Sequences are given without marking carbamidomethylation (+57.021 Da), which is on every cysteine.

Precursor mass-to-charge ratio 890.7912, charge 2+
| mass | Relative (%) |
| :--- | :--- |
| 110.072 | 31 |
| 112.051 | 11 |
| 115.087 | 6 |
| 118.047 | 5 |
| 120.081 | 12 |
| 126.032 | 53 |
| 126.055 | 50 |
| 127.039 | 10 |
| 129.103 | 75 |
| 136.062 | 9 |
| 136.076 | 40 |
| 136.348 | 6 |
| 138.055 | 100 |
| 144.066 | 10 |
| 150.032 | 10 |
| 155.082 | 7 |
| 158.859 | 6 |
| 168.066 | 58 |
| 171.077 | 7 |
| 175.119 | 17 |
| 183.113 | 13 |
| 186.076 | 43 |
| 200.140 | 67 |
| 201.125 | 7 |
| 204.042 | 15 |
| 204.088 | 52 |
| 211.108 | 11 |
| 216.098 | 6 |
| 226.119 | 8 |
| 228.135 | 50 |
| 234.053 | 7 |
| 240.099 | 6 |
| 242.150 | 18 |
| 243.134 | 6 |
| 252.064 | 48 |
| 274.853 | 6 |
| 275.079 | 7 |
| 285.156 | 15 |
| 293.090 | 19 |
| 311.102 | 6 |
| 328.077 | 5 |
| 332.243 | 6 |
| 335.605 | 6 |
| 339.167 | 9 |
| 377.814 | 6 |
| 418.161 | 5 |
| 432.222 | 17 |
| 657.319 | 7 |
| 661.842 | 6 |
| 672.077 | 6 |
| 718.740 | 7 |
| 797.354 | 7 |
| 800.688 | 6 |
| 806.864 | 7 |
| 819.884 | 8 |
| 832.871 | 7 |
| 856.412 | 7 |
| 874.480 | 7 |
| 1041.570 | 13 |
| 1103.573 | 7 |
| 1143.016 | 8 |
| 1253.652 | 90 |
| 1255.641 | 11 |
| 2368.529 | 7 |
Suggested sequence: unassigned
Neutral mass: 1779.568 Da

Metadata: The sample material stems from Exaiptasia diaphana. Experimental condition: material: whole anemones; extract: TiO2 phosphopeptide enrichment after high pH fractionation. Proteins were subjected to digestion with trypsin. The peak lists were processed by MaxQuant, which moves fragments of known charge to their 1+ m/z.